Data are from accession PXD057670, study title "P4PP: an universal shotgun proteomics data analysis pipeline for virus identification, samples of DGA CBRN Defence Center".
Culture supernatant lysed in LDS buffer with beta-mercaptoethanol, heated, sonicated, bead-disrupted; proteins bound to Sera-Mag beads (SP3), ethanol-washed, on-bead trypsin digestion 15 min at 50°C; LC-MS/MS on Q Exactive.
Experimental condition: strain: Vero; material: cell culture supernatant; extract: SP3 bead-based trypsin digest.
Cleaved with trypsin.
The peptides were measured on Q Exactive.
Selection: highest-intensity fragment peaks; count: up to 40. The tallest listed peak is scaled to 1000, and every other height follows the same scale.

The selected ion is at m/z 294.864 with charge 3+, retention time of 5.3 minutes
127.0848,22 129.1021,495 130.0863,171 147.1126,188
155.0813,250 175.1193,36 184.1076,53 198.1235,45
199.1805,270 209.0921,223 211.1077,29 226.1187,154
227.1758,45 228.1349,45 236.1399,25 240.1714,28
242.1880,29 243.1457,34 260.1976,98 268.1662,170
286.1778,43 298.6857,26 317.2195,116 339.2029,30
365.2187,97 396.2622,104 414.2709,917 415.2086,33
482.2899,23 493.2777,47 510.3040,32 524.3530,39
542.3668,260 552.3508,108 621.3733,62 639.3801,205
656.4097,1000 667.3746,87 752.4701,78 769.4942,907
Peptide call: LLNKPGLK 50% or ILNKPGLK 50%
The I/L forms fit the peaks equally well.
Fragment matches (best match):
- y1-H2O, 129.1021
- y1-NH3, 130.0863
- y1, 147.1126
- internal-PG, 155.0813
- a2, 199.1805
- b2, 227.1758
- internal-LN, 228.1349
- y2-H2O, 242.1880
- internal-NK, 243.1457
- y2, 260.1976
- internal-PGL, 268.1662
- y3, 317.2195
- y4-H2O, 396.2622
- y4, 414.2709
- y5, 542.3668
- y6-NH3, 639.3801
- y6, 656.4097
- y7-NH3, 752.4701
- y7, 769.4942